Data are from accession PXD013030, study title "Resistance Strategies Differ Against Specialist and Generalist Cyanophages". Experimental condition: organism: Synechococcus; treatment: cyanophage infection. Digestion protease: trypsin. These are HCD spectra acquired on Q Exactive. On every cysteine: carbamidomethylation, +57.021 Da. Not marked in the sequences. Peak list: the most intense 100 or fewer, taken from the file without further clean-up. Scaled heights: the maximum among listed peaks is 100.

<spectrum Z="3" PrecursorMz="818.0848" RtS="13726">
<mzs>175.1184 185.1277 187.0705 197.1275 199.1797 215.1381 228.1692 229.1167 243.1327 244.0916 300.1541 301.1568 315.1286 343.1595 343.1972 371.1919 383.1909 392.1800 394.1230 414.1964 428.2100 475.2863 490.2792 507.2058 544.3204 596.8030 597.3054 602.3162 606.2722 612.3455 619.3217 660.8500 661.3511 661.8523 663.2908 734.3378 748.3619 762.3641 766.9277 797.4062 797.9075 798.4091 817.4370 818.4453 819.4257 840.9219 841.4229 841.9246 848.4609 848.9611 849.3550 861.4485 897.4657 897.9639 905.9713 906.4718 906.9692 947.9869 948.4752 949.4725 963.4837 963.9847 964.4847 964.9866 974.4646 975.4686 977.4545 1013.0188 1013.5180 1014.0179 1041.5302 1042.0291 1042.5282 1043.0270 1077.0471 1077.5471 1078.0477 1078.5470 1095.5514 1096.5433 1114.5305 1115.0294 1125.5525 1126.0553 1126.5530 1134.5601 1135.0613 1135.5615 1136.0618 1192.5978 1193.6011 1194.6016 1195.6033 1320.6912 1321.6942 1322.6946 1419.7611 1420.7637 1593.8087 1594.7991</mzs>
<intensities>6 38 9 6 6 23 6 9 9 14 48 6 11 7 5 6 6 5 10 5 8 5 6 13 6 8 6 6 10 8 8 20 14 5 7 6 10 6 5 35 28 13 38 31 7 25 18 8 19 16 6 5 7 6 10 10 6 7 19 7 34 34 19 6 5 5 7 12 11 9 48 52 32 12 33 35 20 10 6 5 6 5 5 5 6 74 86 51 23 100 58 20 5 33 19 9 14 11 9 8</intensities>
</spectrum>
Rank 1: ALDAGVDDYLIKPFSIDELMAR
Confidence: near certain
Mods: none
Backbone bonds with an ion: 12 of 21
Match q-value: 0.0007
Observed mass: 2451.233 Da
Peptide ends: one end was not made by the enzyme
Fragment assignments: 175.1184 is y1 | 185.1277 is b2 | 244.0916 is int DAG | 300.1541 is b3 | 301.1568 is b3 isotope | 343.1595 is int DAGV | 343.1972 is a4 | 371.1919 is b4 | 392.1800 is int DYL | 394.1230 is int DDY | 428.2100 is b5 | 490.2792 is y4 | 507.2058 is int DDYL | 619.3217 is y5 | 766.9277 is y13^2 | 848.4609 is y14^2 | 848.9611 is y14^2 isotope | 897.4657 is y15-NH3^2 | 897.9639 is y15-NH3^2 isotope | 905.9713 is y15^2 | 906.4718 is y15^2 isotope | 906.9692 is y15^2 2nd isotope | 963.4837 is y16^2 | 963.9847 is y16^2 isotope | 964.4847 is y16^2 2nd isotope | 964.9866 is y16^2 3rd isotope | 1013.0188 is y17^2 | 1013.5180 is y17^2 isotope | 1014.0179 is y17^2 2nd isotope | 1041.5302 is y18^2 | 1042.0291 is y18^2 isotope | 1042.5282 is y18^2 2nd isotope | 1043.0270 is y18^2 3rd isotope | 1077.0471 is y19^2 | 1077.5471 is y19^2 isotope | 1078.0477 is y19^2 2nd isotope | 1078.5470 is y19^2 3rd isotope | 1125.5525 is y20-H2O^2 | 1126.0553 is y20-H2O^2 isotope | 1126.5530 is y20-H2O^2 2nd isotope | 1134.5601 is y20^2 | 1135.0613 is y20^2 isotope | 1135.5615 is y20^2 2nd isotope | 1136.0618 is y20^2 3rd isotope | 1419.7611 is y12 | 1420.7637 is y12 isotope